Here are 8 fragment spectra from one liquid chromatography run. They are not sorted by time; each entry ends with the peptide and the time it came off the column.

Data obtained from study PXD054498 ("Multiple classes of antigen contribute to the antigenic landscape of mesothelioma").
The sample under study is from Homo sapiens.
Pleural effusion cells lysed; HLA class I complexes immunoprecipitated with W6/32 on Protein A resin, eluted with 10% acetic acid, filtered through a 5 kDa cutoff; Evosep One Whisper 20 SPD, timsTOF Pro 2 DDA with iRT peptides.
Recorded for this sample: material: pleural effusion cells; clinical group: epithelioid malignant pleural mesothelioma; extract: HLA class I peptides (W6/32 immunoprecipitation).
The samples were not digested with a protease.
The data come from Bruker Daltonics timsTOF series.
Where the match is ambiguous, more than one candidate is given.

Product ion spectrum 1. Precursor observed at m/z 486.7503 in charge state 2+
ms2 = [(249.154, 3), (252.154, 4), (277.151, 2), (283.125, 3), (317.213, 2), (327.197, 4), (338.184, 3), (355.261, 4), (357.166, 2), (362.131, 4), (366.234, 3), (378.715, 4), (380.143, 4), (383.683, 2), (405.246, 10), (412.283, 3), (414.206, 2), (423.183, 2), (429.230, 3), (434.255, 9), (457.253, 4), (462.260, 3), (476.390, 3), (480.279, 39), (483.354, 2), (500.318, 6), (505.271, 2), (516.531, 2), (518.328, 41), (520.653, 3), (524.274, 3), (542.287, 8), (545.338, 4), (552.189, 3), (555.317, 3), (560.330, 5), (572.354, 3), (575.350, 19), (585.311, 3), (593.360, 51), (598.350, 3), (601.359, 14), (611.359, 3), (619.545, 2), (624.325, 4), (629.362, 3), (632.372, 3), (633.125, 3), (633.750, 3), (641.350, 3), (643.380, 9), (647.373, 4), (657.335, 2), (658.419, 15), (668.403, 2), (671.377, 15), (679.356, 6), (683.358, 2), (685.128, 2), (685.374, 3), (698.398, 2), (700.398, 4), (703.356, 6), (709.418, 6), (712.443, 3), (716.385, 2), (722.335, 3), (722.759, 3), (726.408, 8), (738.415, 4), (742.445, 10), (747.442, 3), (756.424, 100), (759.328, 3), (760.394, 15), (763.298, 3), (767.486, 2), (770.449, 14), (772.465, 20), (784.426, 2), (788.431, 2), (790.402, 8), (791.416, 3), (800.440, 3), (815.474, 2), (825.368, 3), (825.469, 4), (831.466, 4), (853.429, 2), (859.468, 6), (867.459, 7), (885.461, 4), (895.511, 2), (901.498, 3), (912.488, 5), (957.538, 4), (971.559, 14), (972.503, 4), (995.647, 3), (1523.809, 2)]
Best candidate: SEYLKLGY
Assignment confidence: 99%
Interpreted peaks: b3-H2O (362.131), y6++ (378.715), b3 (380.143), int(YLK) (405.246), int(LKLG) (412.283), y4-H2O (462.260), y4 (480.279), int(YLKL) (518.328), y5 (593.360), b6-H2O (716.385), y6 (756.424), b7 (791.416), y7-H2O (867.459), y7 (885.461), precursor (972.503)
RT: 27.4 min

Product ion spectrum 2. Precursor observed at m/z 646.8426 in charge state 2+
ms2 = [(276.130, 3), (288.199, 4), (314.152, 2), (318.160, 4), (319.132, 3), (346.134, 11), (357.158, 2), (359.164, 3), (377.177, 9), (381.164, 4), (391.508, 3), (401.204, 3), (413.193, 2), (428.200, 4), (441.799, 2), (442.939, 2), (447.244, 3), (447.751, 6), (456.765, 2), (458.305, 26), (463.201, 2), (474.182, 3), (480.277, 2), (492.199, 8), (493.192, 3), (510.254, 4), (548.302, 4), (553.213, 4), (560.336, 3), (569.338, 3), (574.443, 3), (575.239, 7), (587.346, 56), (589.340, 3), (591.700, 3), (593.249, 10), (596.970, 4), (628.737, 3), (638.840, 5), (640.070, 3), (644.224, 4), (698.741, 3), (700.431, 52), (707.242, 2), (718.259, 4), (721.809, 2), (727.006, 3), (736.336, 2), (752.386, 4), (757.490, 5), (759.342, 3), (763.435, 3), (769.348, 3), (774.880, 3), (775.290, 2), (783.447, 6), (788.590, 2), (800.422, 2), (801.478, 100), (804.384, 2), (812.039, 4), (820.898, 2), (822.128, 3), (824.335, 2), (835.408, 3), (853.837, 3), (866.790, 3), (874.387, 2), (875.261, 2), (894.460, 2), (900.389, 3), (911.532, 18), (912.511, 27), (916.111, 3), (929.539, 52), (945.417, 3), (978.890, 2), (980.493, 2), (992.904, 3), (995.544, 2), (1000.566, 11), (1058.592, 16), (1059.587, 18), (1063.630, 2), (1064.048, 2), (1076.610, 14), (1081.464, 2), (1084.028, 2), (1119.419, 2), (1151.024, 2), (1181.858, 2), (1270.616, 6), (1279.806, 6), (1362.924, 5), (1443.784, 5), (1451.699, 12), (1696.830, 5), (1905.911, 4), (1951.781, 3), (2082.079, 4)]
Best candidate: DTFQTIEGIIR
Assignment confidence: 99%
Interpreted peaks: int(FQ) (276.130), y2 (288.199), b3-H2O (346.134), int(TFQ-H2O) (359.164), int(TFQ) (377.177), int(TIEG) (401.204), y8-NH3++ (456.765), y4 (458.305), b4-H2O (474.182), b4 (492.199), y5-H2O (569.338), b5-H2O (575.239), y5 (587.346), y10++ (589.340), b5 (593.249), y6 (700.431), y7-H2O (783.447), y7 (801.478), b7 (835.408), b8-H2O (874.387), y8-H2O (911.532), y8-NH3 (912.511), y8 (929.539), y9-H2O (1058.592), y9-NH3 (1059.587), y9 (1076.610)
RT: 48.4 min

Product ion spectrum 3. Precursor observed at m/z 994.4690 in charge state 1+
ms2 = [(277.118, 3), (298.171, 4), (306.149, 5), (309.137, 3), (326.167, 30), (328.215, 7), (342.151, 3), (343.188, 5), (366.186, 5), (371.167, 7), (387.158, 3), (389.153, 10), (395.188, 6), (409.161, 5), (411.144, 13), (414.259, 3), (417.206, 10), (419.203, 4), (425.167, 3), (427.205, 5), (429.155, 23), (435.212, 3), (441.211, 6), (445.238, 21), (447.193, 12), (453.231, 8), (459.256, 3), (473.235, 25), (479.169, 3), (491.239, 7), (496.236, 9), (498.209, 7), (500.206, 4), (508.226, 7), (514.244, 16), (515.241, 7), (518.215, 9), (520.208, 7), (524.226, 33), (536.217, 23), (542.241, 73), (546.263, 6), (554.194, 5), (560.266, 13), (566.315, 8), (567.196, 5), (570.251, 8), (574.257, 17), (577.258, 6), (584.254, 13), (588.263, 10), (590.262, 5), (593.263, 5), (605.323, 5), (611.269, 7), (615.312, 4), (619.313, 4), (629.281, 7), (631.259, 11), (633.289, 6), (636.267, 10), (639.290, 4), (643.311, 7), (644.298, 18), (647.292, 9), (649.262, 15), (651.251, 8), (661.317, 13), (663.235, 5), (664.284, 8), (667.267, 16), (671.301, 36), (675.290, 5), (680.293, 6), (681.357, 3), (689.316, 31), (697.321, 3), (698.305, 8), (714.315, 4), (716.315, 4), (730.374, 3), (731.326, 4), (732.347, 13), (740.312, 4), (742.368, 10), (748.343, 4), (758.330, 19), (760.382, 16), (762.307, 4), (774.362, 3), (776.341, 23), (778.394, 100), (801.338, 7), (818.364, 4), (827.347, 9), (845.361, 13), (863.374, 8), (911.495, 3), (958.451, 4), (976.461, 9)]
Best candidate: DTPDLFSSI
Assignment confidence: 99%
Interpreted peaks: int(PDL) (326.167), b4-H2O (411.144), b4 (429.155), y4 (453.231), int(PDLF) (473.235), a5 (514.244), a5 M+1 (515.241), b5-H2O (524.226), b5 (542.241), int(PDLFS) (560.266), y5 (566.315), int(PDLFSS) (647.292), a6 (661.317), b6-H2O (671.301), b6 (689.316), a7 (748.343), b7-H2O (758.330), y7-H2O (760.382), b7 (776.341), y7 (778.394), b8-H2O (845.361), b8 (863.374), precursor-H2O (976.461)
RT: 51.6 min

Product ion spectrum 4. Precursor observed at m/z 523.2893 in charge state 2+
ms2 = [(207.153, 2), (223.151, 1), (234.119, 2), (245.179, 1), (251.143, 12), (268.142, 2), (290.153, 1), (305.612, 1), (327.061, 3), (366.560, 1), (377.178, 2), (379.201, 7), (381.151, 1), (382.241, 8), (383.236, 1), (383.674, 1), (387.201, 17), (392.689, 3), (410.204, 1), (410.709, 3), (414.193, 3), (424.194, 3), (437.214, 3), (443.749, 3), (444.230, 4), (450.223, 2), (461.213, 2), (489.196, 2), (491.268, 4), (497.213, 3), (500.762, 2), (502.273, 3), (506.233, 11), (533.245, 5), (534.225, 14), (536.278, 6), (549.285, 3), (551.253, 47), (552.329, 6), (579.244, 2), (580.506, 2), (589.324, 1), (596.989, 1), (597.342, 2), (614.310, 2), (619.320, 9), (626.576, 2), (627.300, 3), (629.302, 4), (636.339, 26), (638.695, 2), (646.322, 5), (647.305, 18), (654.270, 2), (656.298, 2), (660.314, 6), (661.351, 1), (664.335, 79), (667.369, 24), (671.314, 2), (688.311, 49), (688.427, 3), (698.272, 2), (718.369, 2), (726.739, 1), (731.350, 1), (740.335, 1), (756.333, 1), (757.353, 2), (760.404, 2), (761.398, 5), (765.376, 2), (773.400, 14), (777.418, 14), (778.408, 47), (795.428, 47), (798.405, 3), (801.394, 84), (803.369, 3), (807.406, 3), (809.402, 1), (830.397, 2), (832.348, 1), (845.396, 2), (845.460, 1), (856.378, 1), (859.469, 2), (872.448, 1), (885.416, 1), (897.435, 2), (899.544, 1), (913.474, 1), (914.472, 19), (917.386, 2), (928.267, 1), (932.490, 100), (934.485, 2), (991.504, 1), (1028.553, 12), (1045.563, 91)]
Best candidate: IHQDGIHIL
Assignment confidence: 99%
Interpreted peaks: a2 (223.151), y2 (245.179), b2 (251.143), b3 (379.201), int(HQD) (381.151), y3 (382.241), b7-NH3++ (392.689), int(QDGI) (414.193), b5-H2O (533.245), b5-NH3 (534.225), b5 (551.253), a6 (636.339), b6-H2O (646.322), b6-NH3 (647.305), b6 (664.335), y6 (667.369), a7 (773.400), y7-H2O (777.418), y7-NH3 (778.408), y7 (795.428), b7 (801.394), b8-NH3 (897.435), b8 (914.472), y8 (932.490), precursor (1045.563)
RT: 25.6 min

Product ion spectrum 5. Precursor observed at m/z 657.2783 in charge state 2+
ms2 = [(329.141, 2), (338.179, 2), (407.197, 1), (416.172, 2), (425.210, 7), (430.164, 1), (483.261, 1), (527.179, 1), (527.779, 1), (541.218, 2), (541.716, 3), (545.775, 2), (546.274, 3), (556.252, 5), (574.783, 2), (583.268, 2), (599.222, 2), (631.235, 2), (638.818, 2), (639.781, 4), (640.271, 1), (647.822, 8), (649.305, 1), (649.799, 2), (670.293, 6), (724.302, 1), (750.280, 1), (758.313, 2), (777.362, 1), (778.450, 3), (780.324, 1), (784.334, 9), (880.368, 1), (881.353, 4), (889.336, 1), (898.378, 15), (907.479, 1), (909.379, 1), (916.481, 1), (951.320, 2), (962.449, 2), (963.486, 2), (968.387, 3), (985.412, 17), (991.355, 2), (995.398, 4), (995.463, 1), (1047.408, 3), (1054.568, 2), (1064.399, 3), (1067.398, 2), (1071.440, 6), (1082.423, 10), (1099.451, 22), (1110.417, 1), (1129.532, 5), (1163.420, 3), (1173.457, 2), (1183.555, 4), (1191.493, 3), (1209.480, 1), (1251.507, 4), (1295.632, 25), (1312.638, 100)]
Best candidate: DVNSNNNMSYR
Assignment confidence: 99%
Interpreted peaks: b3 (329.141), y2 (338.179), y3-H2O (407.197), b4 (416.172), y3 (425.210), int(NSNN) (430.164), y9-H2O++ (541.218), y9-NH3++ (541.716), y4 (556.252), y5 (670.293), b7 (758.313), y6 (784.334), y7-H2O (880.368), y7-NH3 (881.353), b8 (889.336), y7 (898.378), y8-NH3 (968.387), y8 (985.412), y9-NH3 (1082.423), y9 (1099.451)
RT: 7.5 min

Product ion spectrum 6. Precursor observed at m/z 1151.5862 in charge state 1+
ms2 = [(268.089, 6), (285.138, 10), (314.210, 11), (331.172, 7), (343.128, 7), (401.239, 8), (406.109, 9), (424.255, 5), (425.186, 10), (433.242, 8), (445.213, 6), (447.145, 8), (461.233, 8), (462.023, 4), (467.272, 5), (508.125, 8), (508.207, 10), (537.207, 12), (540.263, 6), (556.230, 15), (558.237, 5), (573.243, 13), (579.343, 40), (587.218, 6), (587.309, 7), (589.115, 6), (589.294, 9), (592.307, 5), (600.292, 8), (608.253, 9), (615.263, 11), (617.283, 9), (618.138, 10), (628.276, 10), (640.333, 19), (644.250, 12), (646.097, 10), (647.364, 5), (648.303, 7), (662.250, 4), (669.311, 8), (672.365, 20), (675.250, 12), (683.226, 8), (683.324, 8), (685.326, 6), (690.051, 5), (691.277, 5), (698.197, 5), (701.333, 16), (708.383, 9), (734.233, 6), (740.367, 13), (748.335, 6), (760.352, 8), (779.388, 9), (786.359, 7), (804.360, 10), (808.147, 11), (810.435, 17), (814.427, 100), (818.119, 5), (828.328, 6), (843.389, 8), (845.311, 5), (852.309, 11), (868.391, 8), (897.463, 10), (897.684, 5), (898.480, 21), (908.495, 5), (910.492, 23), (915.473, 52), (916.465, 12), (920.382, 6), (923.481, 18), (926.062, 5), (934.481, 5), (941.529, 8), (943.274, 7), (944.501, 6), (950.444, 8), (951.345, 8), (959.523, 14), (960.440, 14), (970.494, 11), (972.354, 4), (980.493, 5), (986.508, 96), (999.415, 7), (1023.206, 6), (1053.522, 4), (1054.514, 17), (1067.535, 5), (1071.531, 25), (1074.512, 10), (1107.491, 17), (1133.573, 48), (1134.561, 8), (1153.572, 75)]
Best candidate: EVNTEKLTAF
Assignment confidence: 99%
Interpreted peaks: y4-H2O (433.242), b5-NH3 (556.230), b5 (573.243), y5 (579.343), b6-H2O (683.324), b6 (701.333), y6 (708.383), b7 (814.427), b8-H2O (897.463), b8 (915.473), b8 M+1 (916.465), y8 (923.481), b9 (986.508), precursor-H2O (1133.573), precursor-NH3 (1134.561)
RT: 26.3 min

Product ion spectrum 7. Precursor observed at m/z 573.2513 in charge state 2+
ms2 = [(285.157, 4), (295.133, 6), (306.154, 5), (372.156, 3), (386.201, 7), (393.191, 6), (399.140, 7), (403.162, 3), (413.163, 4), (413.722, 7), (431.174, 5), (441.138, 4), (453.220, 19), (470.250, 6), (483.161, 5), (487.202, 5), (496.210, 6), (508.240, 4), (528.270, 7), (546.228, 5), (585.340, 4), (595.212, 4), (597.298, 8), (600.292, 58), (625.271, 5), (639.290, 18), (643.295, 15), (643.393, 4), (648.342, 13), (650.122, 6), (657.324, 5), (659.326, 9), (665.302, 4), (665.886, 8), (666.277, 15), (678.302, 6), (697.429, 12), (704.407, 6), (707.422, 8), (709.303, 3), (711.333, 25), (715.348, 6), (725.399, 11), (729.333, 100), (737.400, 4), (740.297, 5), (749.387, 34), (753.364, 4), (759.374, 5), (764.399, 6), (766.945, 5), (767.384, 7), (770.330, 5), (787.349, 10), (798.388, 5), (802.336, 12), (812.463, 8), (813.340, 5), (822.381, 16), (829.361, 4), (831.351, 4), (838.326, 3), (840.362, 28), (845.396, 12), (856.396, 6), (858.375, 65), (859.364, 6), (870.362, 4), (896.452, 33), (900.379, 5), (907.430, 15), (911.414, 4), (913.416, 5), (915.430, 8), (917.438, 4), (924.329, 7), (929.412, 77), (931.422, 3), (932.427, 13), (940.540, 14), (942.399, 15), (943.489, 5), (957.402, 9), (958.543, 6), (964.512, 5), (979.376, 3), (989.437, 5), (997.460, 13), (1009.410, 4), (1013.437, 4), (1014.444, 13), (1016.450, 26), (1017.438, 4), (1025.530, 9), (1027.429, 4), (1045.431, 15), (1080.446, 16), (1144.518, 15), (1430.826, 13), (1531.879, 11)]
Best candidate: ESAEEFFMR
Assignment confidence: 99%
Interpreted peaks: y2 (306.154), b4-H2O (399.140), y3 (453.220), y4 (600.292), y5-H2O (711.333), y5 (729.333), y6 (858.375), y6 M+1 (859.364), y7-H2O (911.414), y7 (929.412), y8 (1016.450), y8 M+1 (1017.438)
RT: 31.4 min

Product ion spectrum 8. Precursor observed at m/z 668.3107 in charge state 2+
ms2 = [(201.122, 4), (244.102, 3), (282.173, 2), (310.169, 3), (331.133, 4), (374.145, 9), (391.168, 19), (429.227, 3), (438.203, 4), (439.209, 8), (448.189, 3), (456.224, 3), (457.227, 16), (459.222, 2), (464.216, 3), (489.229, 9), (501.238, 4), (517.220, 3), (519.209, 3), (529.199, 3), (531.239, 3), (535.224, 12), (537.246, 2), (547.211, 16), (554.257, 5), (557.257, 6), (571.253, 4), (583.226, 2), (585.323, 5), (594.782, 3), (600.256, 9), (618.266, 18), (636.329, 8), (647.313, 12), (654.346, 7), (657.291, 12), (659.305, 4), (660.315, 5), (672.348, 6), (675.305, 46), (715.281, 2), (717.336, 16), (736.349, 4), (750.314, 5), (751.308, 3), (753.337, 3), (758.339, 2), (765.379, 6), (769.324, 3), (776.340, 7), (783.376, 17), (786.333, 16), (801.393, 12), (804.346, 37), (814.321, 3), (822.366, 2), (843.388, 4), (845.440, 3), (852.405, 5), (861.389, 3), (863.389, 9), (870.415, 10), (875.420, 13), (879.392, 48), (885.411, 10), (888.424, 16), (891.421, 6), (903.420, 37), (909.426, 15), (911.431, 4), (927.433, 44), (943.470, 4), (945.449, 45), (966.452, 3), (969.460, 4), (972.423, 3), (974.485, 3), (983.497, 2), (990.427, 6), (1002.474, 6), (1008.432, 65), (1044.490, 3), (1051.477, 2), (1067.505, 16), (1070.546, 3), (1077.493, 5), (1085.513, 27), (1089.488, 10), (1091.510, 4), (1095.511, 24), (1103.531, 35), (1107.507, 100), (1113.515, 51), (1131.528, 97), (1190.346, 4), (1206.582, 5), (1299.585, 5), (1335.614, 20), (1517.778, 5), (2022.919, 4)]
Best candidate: EVVEKSESGWW
Assignment confidence: 99%
Interpreted peaks: a2 (201.122), int(GW) (244.102), b3-H2O (310.169), int(SGW) (331.133), y2 (391.168), a4 (429.227), b4-H2O (439.209), y3 (448.189), b4 (457.227), b9-H2O++ (464.216), y4-H2O (517.220), y4 (535.224), y9++ (554.257), b10-H2O++ (557.257), b5 (585.323), y10-H2O++ (594.782), b6-H2O (654.346), precursor-H2O++ (659.305), b6 (672.348), y6 (751.308), b7-H2O (783.376), b7 (801.393), y7-H2O (861.389), b8-H2O (870.415), y7 (879.392), b8 (888.424), b9-H2O (927.433), b9 (945.449), y8-H2O (990.427), y8 (1008.432), y9-H2O (1089.488), a10 (1103.531), y9 (1107.507), b10-H2O (1113.515), b10 (1131.528), y10 (1206.582), precursor (1335.614)
RT: 30.5 min